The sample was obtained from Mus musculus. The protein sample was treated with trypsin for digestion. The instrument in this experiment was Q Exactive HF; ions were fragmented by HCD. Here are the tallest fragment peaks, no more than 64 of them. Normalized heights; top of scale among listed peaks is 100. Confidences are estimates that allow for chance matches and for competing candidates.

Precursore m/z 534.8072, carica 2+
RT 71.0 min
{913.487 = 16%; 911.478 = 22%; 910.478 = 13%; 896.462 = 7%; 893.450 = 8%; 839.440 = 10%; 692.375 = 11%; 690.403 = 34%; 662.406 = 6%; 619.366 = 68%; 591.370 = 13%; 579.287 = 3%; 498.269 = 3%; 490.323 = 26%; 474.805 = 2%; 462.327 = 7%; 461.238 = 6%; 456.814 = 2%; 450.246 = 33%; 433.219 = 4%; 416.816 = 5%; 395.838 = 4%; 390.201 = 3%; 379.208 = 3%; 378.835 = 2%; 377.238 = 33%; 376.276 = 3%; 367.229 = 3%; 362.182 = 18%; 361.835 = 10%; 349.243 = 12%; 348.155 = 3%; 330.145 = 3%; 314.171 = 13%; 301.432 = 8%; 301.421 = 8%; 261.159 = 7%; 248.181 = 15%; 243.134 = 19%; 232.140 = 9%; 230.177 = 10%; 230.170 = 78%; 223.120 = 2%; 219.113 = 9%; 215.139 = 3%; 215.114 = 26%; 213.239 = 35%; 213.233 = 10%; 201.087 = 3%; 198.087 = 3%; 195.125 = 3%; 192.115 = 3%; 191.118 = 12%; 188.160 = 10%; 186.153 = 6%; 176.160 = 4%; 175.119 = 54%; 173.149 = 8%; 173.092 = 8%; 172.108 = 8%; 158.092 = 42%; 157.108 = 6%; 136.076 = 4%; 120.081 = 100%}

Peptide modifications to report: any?
Yes. To be listed: a TMT 6/10/11-plex tag on the N-terminus.

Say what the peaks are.
- y1, 175.119
- y2, 232.140
- y3, 379.208
- y4, 450.246
- y5, 579.287
- y6, 692.375
- b1, 377.238
- b2, 490.323
- b3, 619.366
- b4, 690.403
- y1-H2O, 157.108
- y1-NH3, 158.092
- y2-NH3, 215.114
- y3-NH3, 362.182
- y4-NH3, 433.219
- a1, 349.243
- a2, 462.327
- a3, 591.370
- a4, 662.406
- EA-CO internal, 173.092
- AF-CO internal, 191.118
- EA internal, 201.087
- LE-CO internal, 215.139
- AF internal, 219.113
- LE internal, 243.134
- LEA internal, 314.171
- EAF-H2O internal, 330.145
- EAF internal, 348.155
- LEAF internal, 461.238
- F immonium, 120.081
- intact tag, 230.170

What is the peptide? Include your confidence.
[TMT6plex]-FLEAFGR
Estimated confidence: high
Close rivals: none

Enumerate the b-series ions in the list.
b1, b2, b3 and b4.

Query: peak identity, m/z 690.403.
m/z 690.403 corresponds to b4, i.e. the first 4 residues (FLEA), charge 1+.

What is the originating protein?
Serine/threonine-protein kinase Kist (Uhmk1, P97343), residues 15 to 21.

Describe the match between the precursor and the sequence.
The calculated m/z comes out at 534.8056, for an error of +3.0 ppm.